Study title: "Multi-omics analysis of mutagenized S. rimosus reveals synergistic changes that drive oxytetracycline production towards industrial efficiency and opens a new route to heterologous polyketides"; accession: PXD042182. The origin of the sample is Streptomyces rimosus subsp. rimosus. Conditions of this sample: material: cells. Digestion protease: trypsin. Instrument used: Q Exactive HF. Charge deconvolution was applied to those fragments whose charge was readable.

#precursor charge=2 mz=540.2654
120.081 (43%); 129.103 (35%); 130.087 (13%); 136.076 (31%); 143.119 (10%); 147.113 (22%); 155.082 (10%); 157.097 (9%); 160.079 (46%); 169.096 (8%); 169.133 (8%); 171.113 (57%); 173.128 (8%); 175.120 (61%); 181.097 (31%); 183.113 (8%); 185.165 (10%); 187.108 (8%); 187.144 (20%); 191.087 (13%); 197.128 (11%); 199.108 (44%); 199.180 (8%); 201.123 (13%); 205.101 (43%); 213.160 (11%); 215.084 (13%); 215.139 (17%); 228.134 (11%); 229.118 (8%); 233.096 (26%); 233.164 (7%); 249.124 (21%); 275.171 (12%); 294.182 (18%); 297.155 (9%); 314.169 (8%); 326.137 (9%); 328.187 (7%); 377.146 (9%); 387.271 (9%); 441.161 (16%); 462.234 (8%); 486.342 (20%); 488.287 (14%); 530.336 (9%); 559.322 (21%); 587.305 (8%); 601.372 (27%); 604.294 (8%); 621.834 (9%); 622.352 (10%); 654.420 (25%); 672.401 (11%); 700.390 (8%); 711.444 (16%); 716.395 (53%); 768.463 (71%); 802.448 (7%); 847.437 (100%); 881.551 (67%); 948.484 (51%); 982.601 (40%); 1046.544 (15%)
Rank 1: MTMDDVVLR
Certainty: high
Modifications: none
Chemical formula: C44H78N12O15S2
Calculated monoisotopic mass: 1078.5151 Da
Matched intensity: 29%
Backbone bonds with an ion: 7 of 8
Protein: Bax inhibitor 1 like protein (SRIMR7_24690, A0ABY3Z5V7)
Residues: 70-78
Species: Streptomyces rimosus
Measured neutral mass: 1078.516 Da
Stretches of unproven order: V7-L8
Labelled peaks: y1 at 175.120; a2 at 205.101; b2-H2O at 215.084; b2 at 233.096; y3 at 387.271; y4 at 486.342; y5 at 601.372; y6 at 716.395; y7 at 847.437; y8 at 948.484